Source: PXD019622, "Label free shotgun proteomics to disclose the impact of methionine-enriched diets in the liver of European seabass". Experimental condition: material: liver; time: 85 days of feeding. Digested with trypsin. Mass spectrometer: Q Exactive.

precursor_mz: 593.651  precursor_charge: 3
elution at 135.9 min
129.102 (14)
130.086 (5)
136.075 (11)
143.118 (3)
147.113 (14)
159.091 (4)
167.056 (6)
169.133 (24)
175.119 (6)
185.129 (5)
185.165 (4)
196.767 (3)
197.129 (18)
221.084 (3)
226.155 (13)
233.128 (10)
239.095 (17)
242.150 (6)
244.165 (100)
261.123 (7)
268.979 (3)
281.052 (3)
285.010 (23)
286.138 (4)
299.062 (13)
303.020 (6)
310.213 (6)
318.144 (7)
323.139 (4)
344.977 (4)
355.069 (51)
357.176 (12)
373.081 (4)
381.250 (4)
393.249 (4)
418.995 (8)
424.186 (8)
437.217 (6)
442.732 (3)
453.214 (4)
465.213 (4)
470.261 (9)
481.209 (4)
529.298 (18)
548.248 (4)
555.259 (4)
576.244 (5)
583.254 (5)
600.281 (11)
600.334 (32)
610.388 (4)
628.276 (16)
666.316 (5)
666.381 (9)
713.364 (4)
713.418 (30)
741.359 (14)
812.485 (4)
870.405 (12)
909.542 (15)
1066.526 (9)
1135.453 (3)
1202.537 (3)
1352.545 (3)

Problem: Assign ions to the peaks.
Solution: 147.11 -> y1 +K, 244.17 -> y2 +P, 529.30 -> y5 +GLD, 600.33 -> y6 +A, 713.42 -> y7 +I, 812.49 -> y8 +V, 909.54 -> y9 +P, 465.21 -> b4, 628.28 -> b5 +Y, 741.36 -> b6 +I, 870.41 -> b7 +E, 1066.53 -> b9 +PV, 129.10 -> y1-18, 130.09 -> y1-17, 226.16 -> y2-18, 437.22 -> a4, 600.28 -> a5, 713.36 -> a6, 169.13 -> internal PV-28, 185.13 -> internal IA, 197.13 -> internal PV, 233.13 -> internal PY-28, 242.15 -> internal IAG, 261.12 -> internal PY, 286.14 -> internal GLD, 310.21 -> internal PVI, 318.14 -> internal GPY, 357.18 -> internal AGLD, 381.25 -> internal PVIA, 424.19 -> internal PYY, 481.21 -> internal GPYY, 666.32 -> internal PYYIE, 136.08 -> Imm-Y

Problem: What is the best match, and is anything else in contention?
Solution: FGPYYIEPVIAGLDPK
Estimated probability: 99%
Alternatives: n/a

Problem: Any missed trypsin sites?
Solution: No missed cleavages.

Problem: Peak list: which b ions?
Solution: b4, b5, b6, b7 and b9.

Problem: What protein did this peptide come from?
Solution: Proteasome subunit beta (psmb3, A0A8C4F1V1), residues 100 to 115.